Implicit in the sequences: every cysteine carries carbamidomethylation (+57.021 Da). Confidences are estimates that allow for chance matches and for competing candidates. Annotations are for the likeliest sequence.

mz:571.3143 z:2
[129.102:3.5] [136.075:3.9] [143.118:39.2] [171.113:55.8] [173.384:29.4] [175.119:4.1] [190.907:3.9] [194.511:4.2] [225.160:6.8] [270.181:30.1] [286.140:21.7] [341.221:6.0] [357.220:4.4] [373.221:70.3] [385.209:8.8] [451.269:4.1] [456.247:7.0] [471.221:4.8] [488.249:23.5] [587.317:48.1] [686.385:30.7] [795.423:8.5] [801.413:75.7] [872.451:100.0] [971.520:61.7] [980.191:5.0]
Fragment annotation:
a(2) 143.118
b(2) 171.113
y(1) 175.119
b(3) 270.181
int(VAD) 286.140
b(4) 341.221
y(3) 373.221
int(VVAD) 385.209
b(5) 456.247
y(4)-NH3 471.221
y(4) 488.249
y(5) 587.317
y(6) 686.385
y(7) 801.413
y(8) 872.451
y(9) 971.520
Rank 1: AVVADVVN(deam)PTR (confidence 99%)
PTMs: deamidation on N8
Chemical formula: C49H84N14O17
Calculated monoisotopic mass: 1140.6139 Da
Explained intensity: 89%
Bond coverage: 8 of 10
From protein: Cell shape-determining protein MreC (mreC, A0A0D8FXX3)
Protein's organism: Ferrimicrobium acidiphilum
Measured neutral mass: 1140.614 Da
Residues whose order the peaks leave open: A1-V2, P9-T10

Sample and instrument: Sample: Ferrimicrobium acidiphilum DSM 19497. The sample: strain: DSM 19497; material: cells. Protein cleavage by trypsin. Setup: Orbitrap Fusion, HCD.